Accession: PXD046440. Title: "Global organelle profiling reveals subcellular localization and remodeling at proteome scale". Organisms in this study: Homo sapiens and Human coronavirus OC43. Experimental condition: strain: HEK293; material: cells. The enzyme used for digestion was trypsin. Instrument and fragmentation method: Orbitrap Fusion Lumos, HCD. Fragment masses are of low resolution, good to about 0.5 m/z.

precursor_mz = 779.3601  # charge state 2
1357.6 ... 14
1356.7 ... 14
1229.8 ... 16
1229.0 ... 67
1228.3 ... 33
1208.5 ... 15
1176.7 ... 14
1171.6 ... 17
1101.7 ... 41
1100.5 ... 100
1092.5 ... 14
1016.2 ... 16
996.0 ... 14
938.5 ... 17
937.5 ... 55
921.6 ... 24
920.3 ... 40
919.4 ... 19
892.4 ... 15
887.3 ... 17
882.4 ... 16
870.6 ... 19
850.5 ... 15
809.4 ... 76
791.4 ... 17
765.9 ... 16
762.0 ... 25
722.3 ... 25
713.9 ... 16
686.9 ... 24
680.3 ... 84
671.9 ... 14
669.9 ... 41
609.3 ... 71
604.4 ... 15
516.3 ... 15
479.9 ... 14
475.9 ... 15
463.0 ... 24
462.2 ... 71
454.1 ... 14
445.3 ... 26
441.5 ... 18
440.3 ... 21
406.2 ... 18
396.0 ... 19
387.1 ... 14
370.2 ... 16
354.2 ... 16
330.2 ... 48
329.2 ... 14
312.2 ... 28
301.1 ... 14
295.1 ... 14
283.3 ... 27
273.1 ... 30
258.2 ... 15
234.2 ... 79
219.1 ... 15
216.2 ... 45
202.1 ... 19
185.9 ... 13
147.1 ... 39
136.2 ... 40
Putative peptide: NSQGAYQEAFDISK - 0.99
Theoretical neutral mass: 1556.7107 Da; Precursor mass error: -3.2 ppm; Share of listed intensity explained: 58%; Bonds covered: 12 of 13; Neutral mass: 1556.706 Da; Specificity: one end was not made by the enzyme; Residues the ladder does not order: D11-I12
Peak identities: 136.2 Imm-Y; 147.1 y1; 202.1 b2; 234.2 y2; 312.2 b3-H2O; 329.2 y3-H2O; 330.2 b3; 370.2 b4-NH3; 387.1 b4; 440.3 b5-H2O; 445.3 y4-NH3; 462.2 y4; 463.0 y4+i; 604.4 b6-NH3; 609.3 y5; 680.3 y6; 722.3 y13²⁺; 791.4 y7-H2O; 809.4 y7; 919.4 y8-H2O; 937.5 y8; 938.5 y8+i; 1100.5 y9; 1101.7 y9+i; 1171.6 y10; 1228.3 y11; 1356.7 y12; 1357.6 y12+i